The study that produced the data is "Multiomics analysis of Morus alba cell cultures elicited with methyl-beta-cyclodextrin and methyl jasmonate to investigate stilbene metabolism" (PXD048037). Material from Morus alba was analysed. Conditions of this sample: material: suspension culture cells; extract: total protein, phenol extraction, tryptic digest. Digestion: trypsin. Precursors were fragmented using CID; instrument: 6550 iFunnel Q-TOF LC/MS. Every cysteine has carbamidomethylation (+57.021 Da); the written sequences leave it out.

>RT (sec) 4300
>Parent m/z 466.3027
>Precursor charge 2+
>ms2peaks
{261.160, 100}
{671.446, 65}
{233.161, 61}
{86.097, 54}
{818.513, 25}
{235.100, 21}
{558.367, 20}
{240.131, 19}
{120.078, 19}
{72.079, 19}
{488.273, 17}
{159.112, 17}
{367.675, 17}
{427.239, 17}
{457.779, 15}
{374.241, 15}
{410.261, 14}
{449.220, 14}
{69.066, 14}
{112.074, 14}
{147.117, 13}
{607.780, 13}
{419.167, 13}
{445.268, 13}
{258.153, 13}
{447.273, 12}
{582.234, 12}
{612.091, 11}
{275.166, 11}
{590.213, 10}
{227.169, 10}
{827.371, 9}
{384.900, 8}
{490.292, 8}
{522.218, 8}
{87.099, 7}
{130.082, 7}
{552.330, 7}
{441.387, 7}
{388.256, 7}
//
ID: LFLIGLQK [possible, 50%] or LFLLGLQK [possible, 50%]
Measured neutral mass: 930.591 Da
Fragment annotation (top candidate):
y2 275.166
y3 388.256
y4 445.268
y5 558.367
y6 671.446
y7 818.513
b2 261.160
b3 374.241
a2 233.161
Imm-L/I 86.097
Imm-F 120.078
Imm-L/I+i 87.099